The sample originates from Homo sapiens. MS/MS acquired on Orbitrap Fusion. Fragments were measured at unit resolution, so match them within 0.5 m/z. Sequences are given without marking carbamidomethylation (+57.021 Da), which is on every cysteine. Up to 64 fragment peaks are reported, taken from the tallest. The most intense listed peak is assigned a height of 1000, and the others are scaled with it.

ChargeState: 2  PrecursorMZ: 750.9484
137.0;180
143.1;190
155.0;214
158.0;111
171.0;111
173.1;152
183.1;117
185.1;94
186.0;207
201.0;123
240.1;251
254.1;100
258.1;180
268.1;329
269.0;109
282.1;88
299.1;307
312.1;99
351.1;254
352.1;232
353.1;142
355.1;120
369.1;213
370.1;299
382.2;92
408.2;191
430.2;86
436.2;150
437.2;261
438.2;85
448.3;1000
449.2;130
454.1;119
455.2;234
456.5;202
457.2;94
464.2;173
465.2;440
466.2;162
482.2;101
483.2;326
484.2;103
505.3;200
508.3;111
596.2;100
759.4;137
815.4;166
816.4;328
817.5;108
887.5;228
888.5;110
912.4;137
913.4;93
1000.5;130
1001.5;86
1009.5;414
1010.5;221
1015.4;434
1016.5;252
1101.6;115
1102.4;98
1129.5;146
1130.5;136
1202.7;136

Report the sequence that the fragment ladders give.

The neutral mass calculated from the precursor m/z 750.9484 and charge 2+ is 1499.882 Da.

Here is the y series, read from the C-terminus and starting from water plus a proton (19.018):
y ion 155.0: +136.0 = a gap that this step does not resolve
y ion 254.1: +99.1 = V
y ion 351.1: +97.0 = P
y ion 448.3: +97.2 = P
y ion 759.4: +311.1 = a gap that this step does not resolve
y ion 816.4: +57.0 = G
y ion 887.5: +71.1 = A
y ion 1000.5: +113.0 = L/I
y ion 1101.6: +101.1 = T
y ion 1202.7: +101.1 = T
End of the y ladder to MH+: 298.2 = a gap that this step does not resolve

b ladder from the N-terminus, baseline proton = 1.007:
b2 186.0: +185.0 = a gap, perhaps A + N, or G + K/Q
b3 299.1: +113.1 = L/I

From these steps alone: [185.0]LTTLAG[311.1]PPV[136.0]. Any L could be I.

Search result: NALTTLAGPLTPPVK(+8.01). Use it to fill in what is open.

Gap 185.0 -> NA (185.080)
Gap 311.1 -> PLT (311.185)
Gap 136.0 -> K(+8.01) (136.109)
Its calculated mass is 1499.880 Da, and the precursor gives 1499.882.

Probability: 99%
Fragment ions: [(155.0, "y1"), (254.1, "y2"), (351.1, "y3"), (448.3, "y4"), (759.4, "y7"), (816.4, "y8"), (887.5, "y9"), (1000.5, "y10"), (1101.6, "y11"), (1202.7, "y12"), (186.0, "b2"), (299.1, "b3"), (137.0, "y1-H2O"), (430.2, "y4-H2O"), (282.1, "b3-NH3"), (382.2, "b4-H2O"), (483.2, "b5-H2O"), (596.2, "b6-H2O"), (158.0, "a2"), (449.2, "y4+i"), (817.5, "y8+i"), (888.5, "y9+i"), (1001.5, "y10+i"), (1102.4, "y11+i")]